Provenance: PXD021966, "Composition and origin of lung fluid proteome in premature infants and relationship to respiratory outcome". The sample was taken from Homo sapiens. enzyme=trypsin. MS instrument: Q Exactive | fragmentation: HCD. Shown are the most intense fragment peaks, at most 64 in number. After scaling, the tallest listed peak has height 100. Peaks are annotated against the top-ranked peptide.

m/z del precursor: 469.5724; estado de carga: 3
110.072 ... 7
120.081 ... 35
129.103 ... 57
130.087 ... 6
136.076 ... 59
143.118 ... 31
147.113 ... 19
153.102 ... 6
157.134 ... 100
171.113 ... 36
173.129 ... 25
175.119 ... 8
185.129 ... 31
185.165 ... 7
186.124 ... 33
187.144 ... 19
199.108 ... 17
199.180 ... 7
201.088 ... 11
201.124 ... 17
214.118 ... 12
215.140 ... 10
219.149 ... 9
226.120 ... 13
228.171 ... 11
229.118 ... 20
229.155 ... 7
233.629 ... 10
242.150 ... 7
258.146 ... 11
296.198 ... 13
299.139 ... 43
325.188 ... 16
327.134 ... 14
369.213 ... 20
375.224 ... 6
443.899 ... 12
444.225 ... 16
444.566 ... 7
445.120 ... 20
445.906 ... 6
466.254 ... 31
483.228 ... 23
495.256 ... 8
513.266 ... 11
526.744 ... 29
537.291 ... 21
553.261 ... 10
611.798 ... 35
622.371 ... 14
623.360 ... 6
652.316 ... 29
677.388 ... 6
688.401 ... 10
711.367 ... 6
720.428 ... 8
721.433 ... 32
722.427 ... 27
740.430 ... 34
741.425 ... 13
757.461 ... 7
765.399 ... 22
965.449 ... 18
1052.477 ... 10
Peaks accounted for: {"965.449": "y8", "483.228": "y8^2+", "1052.477": "y9", "526.744": "y9^2+", "611.798": "y11^2+", "185.129": "b2", "242.150": "b3", "229.118": "y2-18", "157.134": "a2", "258.146": "internal GIS", "110.072": "H immonium", "120.081": "F immonium"}
Rank 1: ALGISPFHEHAEV (confidence 0.55)